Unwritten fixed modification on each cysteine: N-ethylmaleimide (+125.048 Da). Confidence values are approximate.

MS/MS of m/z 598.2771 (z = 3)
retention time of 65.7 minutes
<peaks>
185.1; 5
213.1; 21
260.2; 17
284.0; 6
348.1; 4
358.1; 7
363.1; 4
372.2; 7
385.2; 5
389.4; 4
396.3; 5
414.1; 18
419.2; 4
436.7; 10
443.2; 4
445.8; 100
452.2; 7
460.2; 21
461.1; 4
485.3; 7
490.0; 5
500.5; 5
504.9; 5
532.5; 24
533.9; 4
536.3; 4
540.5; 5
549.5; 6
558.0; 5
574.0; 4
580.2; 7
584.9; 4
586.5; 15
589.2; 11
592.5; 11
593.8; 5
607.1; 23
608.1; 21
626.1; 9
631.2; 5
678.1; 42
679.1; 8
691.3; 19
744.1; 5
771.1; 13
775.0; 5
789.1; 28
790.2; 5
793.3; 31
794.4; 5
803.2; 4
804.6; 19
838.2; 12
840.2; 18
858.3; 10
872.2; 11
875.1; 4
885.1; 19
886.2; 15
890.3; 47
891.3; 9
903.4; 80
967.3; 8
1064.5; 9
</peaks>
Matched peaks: y2 +IK 260.2, y4 +AE 460.2, y5 +F 607.1, y6 +A 678.1, y7 +D 793.3, y8 +P 890.3, y8++ 445.8, b3 +EFH 414.1, b5 +PD 626.1, b6 +Y 789.1, b7 +N 903.4, b7++ 452.2, b10++ +PDA 593.8, y5-H2O 589.2, y8-H2O++ 436.7, b6-H2O 771.1, precursor-H2O+++ 592.5, y4 isotope 461.1, y6 isotope 679.1, b6 isotope 790.2, y7 isotope 794.4, y8 isotope 891.3
First choice: EFHPDYNPDAFAEIK
Confidence in the match: near certain, 99%
Error: -0.5 ppm
Matched intensity: 59%
Cleavages seen: 9 of 14
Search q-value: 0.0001
Neutral mass: 1791.809 Da

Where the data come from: Digestion protease: trypsin. Spectra were recorded on Orbitrap Fusion Lumos using HCD fragmentation. Fragment masses are of low resolution, good to about 0.5 m/z.